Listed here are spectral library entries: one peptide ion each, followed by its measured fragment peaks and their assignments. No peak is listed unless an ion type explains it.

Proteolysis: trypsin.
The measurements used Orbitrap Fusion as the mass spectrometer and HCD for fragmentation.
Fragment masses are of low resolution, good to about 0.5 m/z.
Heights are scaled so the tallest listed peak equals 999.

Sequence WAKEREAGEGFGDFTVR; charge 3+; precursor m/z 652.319
159.06 -> I=783 "Imm-W"
230.14 -> I=268 "a2"
258.10 -> I=271 "b2"
372.36 -> I=245 "b10+++"
375.20 -> I=185 "y3"
522.34 -> I=478 "y4"
529.36 -> I=239 "b9++"
566.71 -> I=266 "y15+++"
694.31 -> I=625 "y6"
785.49 -> I=642 "y14++"
849.48 -> I=945 "y15++"
885.11 -> I=999 "y16++"
898.38 -> I=313 "y8"
Chance of being right: 0.99

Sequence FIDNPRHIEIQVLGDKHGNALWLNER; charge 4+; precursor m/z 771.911
233.24 -> I=416 "a2"
261.06 -> I=141 "b2"
497.56 -> I=164 "b8++"
531.16 -> I=139 "y4"
561.87 -> I=602 "b9++"
605.31 -> I=314 "y10++"
655.40 -> I=290 "y17+++"
669.42 -> I=270 "y11++"
682.41 -> I=488 "b11++"
717.36 -> I=255 "y5"
755.48 -> I=312 "y13++"
767.60 -> I=356 "prec-H2O++++"
812.09 -> I=371 "y14++"
861.46 -> I=359 "y15++"
874.35 -> I=142 "b15++"
880.37 -> I=142 "b7"
925.63 -> I=200 "y16++"
942.45 -> I=999 "y24+++"
980.02 -> I=320 "y25+++"
982.36 -> I=249 "y17++"
1007.48 -> I=159 "b17++"
1046.70 -> I=162 "y18++"
1072.48 -> I=194 "y9"
1073.56 -> I=148 "y9 isotope"
1122.49 -> I=142 "b9"
1209.61 -> I=158 "y10"
Chance of being right: 0.99

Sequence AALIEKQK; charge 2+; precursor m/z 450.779
129.10 -> I=745 "y1-H2O"
143.13 -> I=431 "b2"
256.14 -> I=367 "b3"
275.16 -> I=277 "y2"
379.81 -> I=563 "y6++"
415.37 -> I=435 "y7++"
442.05 -> I=337 "prec-H2O++"
532.20 -> I=606 "y4"
533.23 -> I=236 "y4 isotope"
645.32 -> I=999 "y5"
646.26 -> I=206 "y5 isotope"
758.44 -> I=443 "y6"
759.41 -> I=229 "y6 isotope"
Chance of being right: 0.99

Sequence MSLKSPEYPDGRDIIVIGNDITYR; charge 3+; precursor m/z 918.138
175.13 -> I=35 "y1"
201.04 -> I=36 "b2-H2O"
219.03 -> I=53 "b2"
314.12 -> I=105 "b3-H2O"
332.18 -> I=41 "b3"
460.19 -> I=84 "b4"
547.24 -> I=180 "b5"
548.29 -> I=40 "b5 isotope"
552.34 -> I=64 "y4"
803.06 -> I=299 "y14++"
807.82 -> I=70 "y21+++"
838.36 -> I=70 "y7"
845.60 -> I=34 "y22+++"
874.57 -> I=37 "y23+++"
909.05 -> I=110 "y16++"
912.42 -> I=94 "prec-H2O+++"
951.43 -> I=47 "y8"
990.65 -> I=133 "y17++"
1050.55 -> I=36 "y9"
1055.19 -> I=43 "y18++"
1103.72 -> I=999 "y19++"
1138.23 -> I=116 "y20-H2O++"
1147.22 -> I=871 "y20++"
1211.33 -> I=126 "y21++"
1267.77 -> I=37 "y22++"
1276.65 -> I=25 "y11"
1311.30 -> I=29 "y23++"
Chance of being right: 0.99